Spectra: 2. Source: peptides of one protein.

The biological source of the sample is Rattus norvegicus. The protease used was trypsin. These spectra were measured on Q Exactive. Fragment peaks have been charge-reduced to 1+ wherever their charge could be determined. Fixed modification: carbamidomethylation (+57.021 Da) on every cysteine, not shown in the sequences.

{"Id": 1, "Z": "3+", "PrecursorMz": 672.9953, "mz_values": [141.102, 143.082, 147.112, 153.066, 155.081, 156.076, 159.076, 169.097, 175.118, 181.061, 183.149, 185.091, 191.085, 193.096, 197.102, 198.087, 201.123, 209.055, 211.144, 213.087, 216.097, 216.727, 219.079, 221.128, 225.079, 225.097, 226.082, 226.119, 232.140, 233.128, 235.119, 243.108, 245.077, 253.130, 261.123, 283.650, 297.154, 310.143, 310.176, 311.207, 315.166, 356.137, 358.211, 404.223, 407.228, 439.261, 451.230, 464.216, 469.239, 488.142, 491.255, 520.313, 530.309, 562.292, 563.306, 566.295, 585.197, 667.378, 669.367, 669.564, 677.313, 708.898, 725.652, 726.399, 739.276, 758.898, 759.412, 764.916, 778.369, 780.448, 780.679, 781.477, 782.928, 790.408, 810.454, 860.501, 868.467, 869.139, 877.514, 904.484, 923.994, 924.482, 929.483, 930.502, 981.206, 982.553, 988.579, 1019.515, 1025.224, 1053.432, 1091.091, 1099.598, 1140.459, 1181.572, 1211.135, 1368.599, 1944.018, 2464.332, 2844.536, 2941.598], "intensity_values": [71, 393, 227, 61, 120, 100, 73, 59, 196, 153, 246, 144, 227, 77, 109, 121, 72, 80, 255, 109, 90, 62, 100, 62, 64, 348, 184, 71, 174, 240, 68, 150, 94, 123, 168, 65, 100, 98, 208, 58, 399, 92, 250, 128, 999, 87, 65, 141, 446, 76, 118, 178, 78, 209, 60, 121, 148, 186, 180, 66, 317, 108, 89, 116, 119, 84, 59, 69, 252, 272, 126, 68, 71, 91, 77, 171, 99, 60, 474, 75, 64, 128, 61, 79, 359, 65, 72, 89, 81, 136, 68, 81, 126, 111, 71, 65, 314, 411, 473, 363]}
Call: KGEPGPPDCDSPLFLPYK (prob. 99%)
Fragment annotation: 147.112 (y1), 310.176 (y2), 407.228 (y3), 520.313 (y4), 667.378 (y5), 877.514 (y7), 439.261 (y7(2+)), 315.166 (b3), 469.239 (b5), 566.295 (b6), 283.650 (b6(2+)), 778.369 (b8), 1053.432 (b10), 1140.459 (b11), 860.501 (y7-17), 169.097 (b2-17), 297.154 (b3-18), 451.230 (b5-18), 226.119 (b5-18(2+)), 358.211 (int PLF), 464.216 (int PGPPD), 488.142 (int PDCD), 585.197 (int PPDCD)

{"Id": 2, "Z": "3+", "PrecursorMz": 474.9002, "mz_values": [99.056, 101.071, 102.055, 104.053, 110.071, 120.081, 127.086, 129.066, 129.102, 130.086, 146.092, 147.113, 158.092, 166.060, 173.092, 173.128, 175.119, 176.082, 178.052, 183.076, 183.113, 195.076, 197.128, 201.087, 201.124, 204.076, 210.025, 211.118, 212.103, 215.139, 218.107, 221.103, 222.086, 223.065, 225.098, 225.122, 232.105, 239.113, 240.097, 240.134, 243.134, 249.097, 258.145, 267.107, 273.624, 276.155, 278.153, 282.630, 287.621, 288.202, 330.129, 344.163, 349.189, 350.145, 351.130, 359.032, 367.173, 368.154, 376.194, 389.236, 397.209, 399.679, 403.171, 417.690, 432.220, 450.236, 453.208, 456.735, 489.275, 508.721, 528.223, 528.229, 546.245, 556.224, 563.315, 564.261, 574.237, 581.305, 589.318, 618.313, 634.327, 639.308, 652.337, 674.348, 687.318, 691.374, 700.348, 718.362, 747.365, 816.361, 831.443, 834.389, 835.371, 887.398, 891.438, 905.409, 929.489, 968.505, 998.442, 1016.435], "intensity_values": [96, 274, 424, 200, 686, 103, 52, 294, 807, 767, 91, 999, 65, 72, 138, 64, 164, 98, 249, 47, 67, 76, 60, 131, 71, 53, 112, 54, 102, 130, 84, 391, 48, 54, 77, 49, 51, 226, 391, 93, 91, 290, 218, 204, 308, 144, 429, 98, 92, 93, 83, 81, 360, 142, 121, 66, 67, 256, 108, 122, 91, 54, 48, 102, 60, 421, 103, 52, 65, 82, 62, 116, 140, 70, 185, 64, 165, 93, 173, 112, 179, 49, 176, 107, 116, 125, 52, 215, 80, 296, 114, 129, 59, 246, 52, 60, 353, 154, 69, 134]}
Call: EHTSHLEAELEK (prob. 99%)
Fragment annotation: 147.113 (y1), 276.155 (y2), 389.236 (y3), 589.318 (y5), 718.362 (y6), 831.443 (y7), 968.505 (y8), 267.107 (b2), 368.154 (b3), 417.690 (b7(2+)), 905.409 (b8), 453.208 (b8(2+)), 129.102 (y1-18), 130.086 (y1-17), 258.145 (y2-18), 700.348 (y6-18), 249.097 (b2-18), 350.145 (b3-18), 574.237 (b5-18), 287.621 (b5-18(2+)), 687.318 (b6-18), 344.163 (b6-18(2+)), 816.361 (b7-18), 887.398 (b8-18), 1016.435 (b9-18), 508.721 (b9-18(2+)), 102.055 (a1), 239.113 (a2), 173.092 (int EA-28), 183.076 (int EA-18), 201.087 (int EA), 215.139 (int LE-28), 225.098 (int SH), 225.122 (int LE-18), 243.134 (int LE), 330.129 (int EAE), 110.071 (imm. H)

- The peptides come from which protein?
  Ribosome-binding protein 1 (Rrbp1, F1M853).

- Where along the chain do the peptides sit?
  KGEPGPPDCDSPLFLPYK (684-701), EHTSHLEAELEK (1243-1254).

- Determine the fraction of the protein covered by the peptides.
  30 of 1453 amino acid residues (2%).